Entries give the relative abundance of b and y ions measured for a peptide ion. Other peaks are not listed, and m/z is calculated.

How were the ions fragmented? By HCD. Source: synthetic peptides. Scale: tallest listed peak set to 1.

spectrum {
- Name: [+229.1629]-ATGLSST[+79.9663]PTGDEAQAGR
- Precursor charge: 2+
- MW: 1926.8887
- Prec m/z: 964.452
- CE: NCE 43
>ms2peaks
175.119,0.490 = y1
232.140,0.150 = y2
301.207,0.900 = b1
303.178,0.250 = y3
402.255,0.410 = b2
431.236,0.080 = y4
459.276,0.900 = b3
502.273,0.580 = y5
572.361,0.620 = b4
631.316,1.000 = y6
659.393,0.540 = b5
803.364,0.090 = y8
904.412,0.040 = y9
1001.465,0.510 = y10
}

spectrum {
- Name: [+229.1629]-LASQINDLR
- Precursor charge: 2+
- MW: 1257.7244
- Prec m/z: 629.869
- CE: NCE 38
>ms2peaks
175.119,0.210 = y1
288.203,1.000 = y2
343.254,0.160 = b1
403.230,0.010 = y3
414.291,0.110 = b2
501.323,0.080 = b3
517.273,0.010 = y4
629.382,0.230 = b4
742.466,0.070 = b5
845.448,0.040 = y7
856.509,0.040 = b6
916.485,0.100 = y8
971.536,0.300 = b7
1084.620,0.030 = b8
}

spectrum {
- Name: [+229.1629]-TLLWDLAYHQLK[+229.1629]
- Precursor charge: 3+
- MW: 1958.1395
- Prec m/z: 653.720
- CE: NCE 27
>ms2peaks
376.276,0.393 = y1
377.742,1.000 = y4^2
444.302,0.036 = b2
459.274,0.428 = y5^2
489.360,0.679 = y2
494.793,0.143 = y6^2
551.335,0.857 = y7^2
557.386,0.071 = b3
617.418,0.857 = y3
671.871,0.607 = b9^2
735.901,0.643 = b10^2
754.477,0.322 = y4
792.443,0.250 = b11^2
858.492,0.428 = b5
917.541,0.071 = y5
971.576,0.071 = b6
1042.613,0.250 = b7
1205.677,0.250 = b8
}

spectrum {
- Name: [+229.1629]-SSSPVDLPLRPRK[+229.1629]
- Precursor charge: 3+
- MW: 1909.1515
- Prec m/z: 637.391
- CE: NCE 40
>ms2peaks
315.218,0.020 = y3^2
317.202,0.130 = b1
376.276,0.390 = y1
393.269,0.020 = y4^2
404.234,0.120 = b2
491.266,0.280 = b3
498.337,0.090 = y6^2
554.879,1.000 = y7^2
612.393,0.160 = y8^2
629.430,0.090 = y3
641.372,0.030 = b10^2
687.387,0.070 = b5
710.453,0.060 = y10^2
753.970,0.020 = y11^2
767.949,0.050 = b12^2
797.486,0.040 = y12^2
802.414,0.860 = b6
915.498,0.080 = b7
995.668,0.030 = y6
1012.551,0.010 = b8
1108.752,0.020 = y7
1125.635,0.020 = b9
}

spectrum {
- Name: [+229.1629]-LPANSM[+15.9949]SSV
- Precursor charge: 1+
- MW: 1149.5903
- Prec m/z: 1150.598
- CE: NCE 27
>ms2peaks
343.254,0.610 = b1
439.186,0.010 = y4
440.307,0.040 = b2
511.344,0.160 = b3
526.218,0.020 = y5
625.387,0.200 = b4
640.261,0.020 = y6
712.419,0.150 = b5
808.351,1.000 = y8
859.455,0.100 = b6
946.487,0.090 = b7
1033.519,0.100 = b8
}

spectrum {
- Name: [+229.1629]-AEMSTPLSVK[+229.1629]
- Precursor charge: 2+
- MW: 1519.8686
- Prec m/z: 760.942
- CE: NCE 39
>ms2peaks
301.207,0.470 = b1
376.276,1.000 = y1
386.760,0.020 = y5^2
430.250,0.900 = b2
475.344,0.290 = y2
561.290,0.410 = b3
562.376,0.490 = y3
648.322,0.510 = b4
675.460,0.070 = y4
749.370,0.560 = b5
772.513,0.790 = y5
846.423,0.020 = b6
873.561,0.120 = y6
959.507,0.120 = b7
960.593,0.110 = y7
1046.539,0.110 = b8
1091.633,0.090 = y8
1145.607,0.050 = b9
1220.676,0.050 = y9
}

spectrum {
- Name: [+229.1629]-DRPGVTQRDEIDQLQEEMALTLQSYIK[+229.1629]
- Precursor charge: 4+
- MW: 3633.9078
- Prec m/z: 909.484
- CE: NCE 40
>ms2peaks
345.197,0.110 = b1
376.276,1.000 = y1
489.360,0.610 = y2
501.298,0.060 = b2
537.948,0.110 = b12^3
580.634,0.050 = b13^3
618.329,0.070 = b14^3
627.841,0.160 = b9^2
652.423,0.370 = y3
661.015,0.140 = b15^3
704.029,0.210 = b16^3
739.455,0.550 = y4
747.043,0.360 = b17^3
790.723,0.080 = b18^3
806.418,0.470 = b12^2
867.514,0.310 = y5
870.447,0.150 = b13^2
926.989,0.080 = b14^2
927.483,0.110 = y21^3
980.598,0.090 = y6
991.019,0.060 = b15^2
1049.526,0.050 = b25^3
1055.540,0.090 = b16^2
1081.646,0.110 = y7
1120.061,0.250 = b17^2
1221.100,0.080 = b19^2
1254.675,0.080 = b9
}

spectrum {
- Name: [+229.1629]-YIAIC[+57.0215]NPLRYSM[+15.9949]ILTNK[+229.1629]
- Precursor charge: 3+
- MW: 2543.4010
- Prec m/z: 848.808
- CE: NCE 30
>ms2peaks
376.276,1.000 = y1
393.234,0.500 = b1
506.318,0.500 = b2
591.366,0.500 = y3
964.512,0.500 = b6
}

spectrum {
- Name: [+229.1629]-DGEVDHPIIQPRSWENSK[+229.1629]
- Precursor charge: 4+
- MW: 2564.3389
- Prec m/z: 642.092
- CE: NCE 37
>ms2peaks
345.197,0.050 = b1
376.276,0.120 = y1
402.219,0.020 = b2
441.711,0.250 = b6^2
463.308,0.060 = y2
490.238,0.030 = b7^2
531.261,0.200 = b3
546.780,0.040 = b8^2
561.984,0.070 = y12^3
577.351,0.080 = y3
603.322,0.040 = b9^2
607.670,0.020 = y13^3
616.833,0.200 = y8^2
630.330,0.090 = b4
667.351,0.030 = b10^2
680.862,0.190 = y9^2
706.393,0.060 = y4
737.404,0.610 = y10^2
745.357,1.000 = b5
793.946,0.300 = y11^2
842.473,0.960 = y12^2
882.415,0.190 = b6
892.473,0.030 = y5
911.002,0.020 = y13^2
968.516,0.010 = y14^2
979.505,0.040 = y6
1232.658,0.010 = y8
1430.748,0.020 = b11
}

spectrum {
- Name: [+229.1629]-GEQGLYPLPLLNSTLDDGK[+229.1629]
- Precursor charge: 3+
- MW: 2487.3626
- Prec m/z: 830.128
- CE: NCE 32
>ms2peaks
376.276,0.250 = y1
433.297,0.375 = y2
544.293,0.125 = b3
548.324,0.188 = y3
601.314,0.062 = b4
663.351,0.438 = y4
714.398,0.375 = b5
776.435,0.250 = y5
806.461,0.062 = y13^2
877.462,1.000 = b6
964.515,0.125 = y7
974.514,0.062 = b7
1078.558,0.250 = y8
1087.599,0.688 = b8
1297.735,0.062 = b10
1401.779,0.125 = y11
}

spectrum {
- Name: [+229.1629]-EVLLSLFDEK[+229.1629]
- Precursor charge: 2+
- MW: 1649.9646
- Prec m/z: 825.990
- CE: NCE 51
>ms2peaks
359.213,1.000 = b1
376.276,0.100 = y1
458.281,0.520 = b2
505.318,0.070 = y2
571.365,0.290 = b3
620.345,0.020 = y3
684.449,0.080 = b4
767.414,0.020 = y4
771.481,0.030 = b5
}

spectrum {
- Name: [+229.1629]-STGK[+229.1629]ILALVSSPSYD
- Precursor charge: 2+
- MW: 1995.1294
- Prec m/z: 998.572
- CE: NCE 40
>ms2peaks
297.108,0.160 = y2
317.202,0.050 = b1
384.140,0.030 = y3
418.250,0.030 = b2
475.271,0.020 = b3
481.193,0.150 = y4
565.371,1.000 = b7^2
568.225,0.020 = y5
621.913,0.610 = b8^2
671.447,0.190 = b9^2
714.963,0.090 = b10^2
758.479,0.020 = b11^2
832.529,0.180 = b4
945.613,0.130 = b5
1058.697,0.140 = b6
1129.734,0.160 = b7
1242.819,0.080 = b8
1341.887,0.030 = b9
1428.919,0.010 = b10
}